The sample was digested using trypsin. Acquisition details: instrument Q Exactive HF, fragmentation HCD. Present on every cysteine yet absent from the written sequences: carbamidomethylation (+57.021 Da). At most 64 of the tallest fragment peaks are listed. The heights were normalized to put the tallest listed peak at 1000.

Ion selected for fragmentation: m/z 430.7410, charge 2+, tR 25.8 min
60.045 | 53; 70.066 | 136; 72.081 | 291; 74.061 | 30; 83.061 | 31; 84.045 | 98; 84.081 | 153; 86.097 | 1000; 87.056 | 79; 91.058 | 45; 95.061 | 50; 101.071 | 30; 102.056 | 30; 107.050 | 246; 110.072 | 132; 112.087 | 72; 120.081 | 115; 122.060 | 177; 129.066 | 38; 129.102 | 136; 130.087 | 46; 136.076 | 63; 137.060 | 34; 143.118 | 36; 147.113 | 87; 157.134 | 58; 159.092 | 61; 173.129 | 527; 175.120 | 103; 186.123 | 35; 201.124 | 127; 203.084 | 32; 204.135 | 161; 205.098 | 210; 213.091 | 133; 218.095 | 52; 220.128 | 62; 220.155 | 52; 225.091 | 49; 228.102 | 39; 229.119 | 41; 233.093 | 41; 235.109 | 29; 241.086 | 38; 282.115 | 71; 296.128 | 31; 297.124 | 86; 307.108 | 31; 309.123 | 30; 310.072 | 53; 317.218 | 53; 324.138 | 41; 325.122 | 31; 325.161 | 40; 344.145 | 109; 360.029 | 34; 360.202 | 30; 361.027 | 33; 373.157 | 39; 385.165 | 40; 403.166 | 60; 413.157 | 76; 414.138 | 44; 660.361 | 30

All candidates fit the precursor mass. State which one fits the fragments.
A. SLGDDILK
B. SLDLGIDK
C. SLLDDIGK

C, which is SLLDDIGK. The b and y ions that match come to 3 for A, 3 for B and 5 for C.

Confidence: 95%
Peaks accounted for:
147.113: y1
204.135: y2
317.218: y3
660.361: y6
201.124: b2
129.102: y1-H2O
130.087: y1-NH3
186.123: y2-H2O
60.045: a1
173.129: a2
344.145: LDD internal
84.081: imm K-NH3
86.097: imm L/I